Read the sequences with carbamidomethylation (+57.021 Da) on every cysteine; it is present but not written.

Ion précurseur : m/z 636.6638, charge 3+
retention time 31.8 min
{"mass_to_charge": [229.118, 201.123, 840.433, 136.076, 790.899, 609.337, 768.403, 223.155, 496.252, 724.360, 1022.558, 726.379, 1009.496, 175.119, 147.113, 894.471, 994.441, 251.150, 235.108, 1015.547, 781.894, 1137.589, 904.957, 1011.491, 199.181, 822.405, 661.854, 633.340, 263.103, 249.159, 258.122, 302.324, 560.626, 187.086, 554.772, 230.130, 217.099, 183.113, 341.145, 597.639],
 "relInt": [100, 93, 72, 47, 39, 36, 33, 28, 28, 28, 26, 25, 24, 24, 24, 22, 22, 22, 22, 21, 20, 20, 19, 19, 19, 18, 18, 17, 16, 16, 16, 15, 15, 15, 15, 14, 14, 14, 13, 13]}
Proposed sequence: VEVEEGKKDGLDISFSR (confidence 0.99)
Mods: none; Chemical formula: C82H134N22O30; Calculated monoisotopic mass: 1906.9636 Da; Bonds covered: 12 of 16; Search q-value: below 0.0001; Measured neutral mass: 1906.970 Da; Order not shown by the fragments: G6-K7, G10-L11, S14-S16
Peak labels: 175.12 [y1], 201.12 [a2], 217.10 [internal SF-18], 229.12 [b2], 235.11 [internal SF], 496.25 [y4], 560.63 [y15(3+)], 609.34 [y5], 661.85 [y12(2+)], 724.36 [y6], 726.38 [y13(2+)], 781.89 [y14-18(2+)], 790.90 [y14(2+)], 840.43 [y15(2+)], 894.47 [y8], 904.96 [y16(2+)], 1009.50 [y9], 1137.59 [y10]

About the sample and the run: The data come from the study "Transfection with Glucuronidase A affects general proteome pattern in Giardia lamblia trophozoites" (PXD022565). Sample species: Giardia duodenalis assemblage B. Sample details: strain: WBC6; material: trophozoites; genotype: wild type (untransfected); medium: modified TYI-S-33. The protease used was trypsin. Acquisition: HCD on Q Exactive HF.